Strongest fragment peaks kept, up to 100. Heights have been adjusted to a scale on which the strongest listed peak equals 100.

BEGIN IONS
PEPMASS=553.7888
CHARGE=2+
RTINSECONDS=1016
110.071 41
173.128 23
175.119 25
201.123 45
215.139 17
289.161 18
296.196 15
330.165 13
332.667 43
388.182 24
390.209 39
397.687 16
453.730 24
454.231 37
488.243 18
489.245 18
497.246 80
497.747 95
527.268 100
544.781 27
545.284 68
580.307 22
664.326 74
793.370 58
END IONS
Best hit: LSLEHHTNR
Match confidence: very strong
Could also be: nothing close
PTMs: none; Calculated monoisotopic mass: 1105.5629 Da; Precursor error: +0.2 ppm; Share of listed intensity explained: 83%
Assigned peaks: 175.119: y1+, 289.161: y2+, 390.209: y3+, 527.268: y4+, 664.326: y5+, 332.667: y5++, 793.370: y6+, 453.730: y7++, 497.246: y8++, 201.123: b2+, 580.307: b5+, 388.182: y6-H2O++, 488.243: y8-H2O++, 296.196: b3-H2O+, 173.128: a2+, 544.781: prec-H2O++, 330.165: int SLE, 110.071: imm H, 497.747: y8++ isotope

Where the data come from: Metaproteomic analysis of biological traces recovered from historical garments to identify proteins from humans, microbes and other organisms. Thirteen textile samples were analysed. Conditions of this sample: material: biological traces on historical clothing; extract: SDS-PAGE single band, trypsin digest. The protease used was trypsin. The peptides were measured on Orbitrap Astral.